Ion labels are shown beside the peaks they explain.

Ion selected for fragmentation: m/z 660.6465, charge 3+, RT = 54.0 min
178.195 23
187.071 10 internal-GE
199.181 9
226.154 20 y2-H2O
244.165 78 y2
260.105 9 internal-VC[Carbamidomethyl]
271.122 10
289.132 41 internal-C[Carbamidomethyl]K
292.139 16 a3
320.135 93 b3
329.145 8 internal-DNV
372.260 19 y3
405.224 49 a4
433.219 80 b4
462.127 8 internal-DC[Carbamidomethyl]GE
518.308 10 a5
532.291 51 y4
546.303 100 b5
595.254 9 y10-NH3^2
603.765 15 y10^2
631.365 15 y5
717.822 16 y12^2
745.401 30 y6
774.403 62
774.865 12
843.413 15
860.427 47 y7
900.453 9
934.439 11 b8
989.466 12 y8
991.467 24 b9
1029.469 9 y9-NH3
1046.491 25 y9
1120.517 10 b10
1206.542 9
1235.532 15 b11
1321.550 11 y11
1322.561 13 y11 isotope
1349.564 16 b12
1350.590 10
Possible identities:
  [Gln->pyro-Glu]-QAHILLDC[Carbamidomethyl]GEDNVC[Carbamidomethyl]KPK: 99%
Precursor mass error: -3.2 ppm; Source protein: Integrin alpha-V (ITGAV, P06756); Protein positions: 619-635; Measured neutral mass: 1978.918 Da; Order not shown by the fragments: Q1-H3, P16-K17

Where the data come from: The sample material stems from Homo sapiens. Conditions of this sample: material: retinal pigment epithelium, organelle-enriched fraction; clinical group: no AMD (Minnesota Grading System stage 1). Protease for the digest: trypsin. The instrument was Orbitrap Fusion Lumos.